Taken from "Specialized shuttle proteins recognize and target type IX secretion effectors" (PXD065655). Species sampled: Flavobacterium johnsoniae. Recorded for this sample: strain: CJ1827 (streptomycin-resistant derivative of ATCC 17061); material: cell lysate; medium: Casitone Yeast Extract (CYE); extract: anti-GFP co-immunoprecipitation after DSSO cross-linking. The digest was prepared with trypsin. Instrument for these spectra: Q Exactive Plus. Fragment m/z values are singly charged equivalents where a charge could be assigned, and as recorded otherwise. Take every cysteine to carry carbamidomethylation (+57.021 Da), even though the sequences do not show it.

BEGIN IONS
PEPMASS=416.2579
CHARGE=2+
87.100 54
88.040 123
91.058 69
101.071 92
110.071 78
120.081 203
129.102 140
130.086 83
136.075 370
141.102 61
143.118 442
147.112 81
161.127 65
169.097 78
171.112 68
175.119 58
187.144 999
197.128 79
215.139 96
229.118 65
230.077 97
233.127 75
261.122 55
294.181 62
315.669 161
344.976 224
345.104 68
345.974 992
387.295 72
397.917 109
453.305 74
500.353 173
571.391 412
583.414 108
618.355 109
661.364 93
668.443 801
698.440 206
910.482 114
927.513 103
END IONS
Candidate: YPAVLIR
Match probability: 98%
Mods: none; Elemental formula: C40H66N10O9; Theoretical neutral mass: 830.5014 Da; Bonds covered: 4 of 6; Protein match: prolyl oligopeptidase (SAMN05444388_102614, A0A1M5JMP6); Species: Flavobacterium johnsoniae; Observed mass: 830.501 Da; Stretches of unproven order: V4-I6
Interpreted peaks:
* 175.119 = y1
* 500.353 = y4
* 571.391 = y5
* 668.443 = y6
* 261.122 = b2
* 233.127 = a2
* 136.075 = immonium Y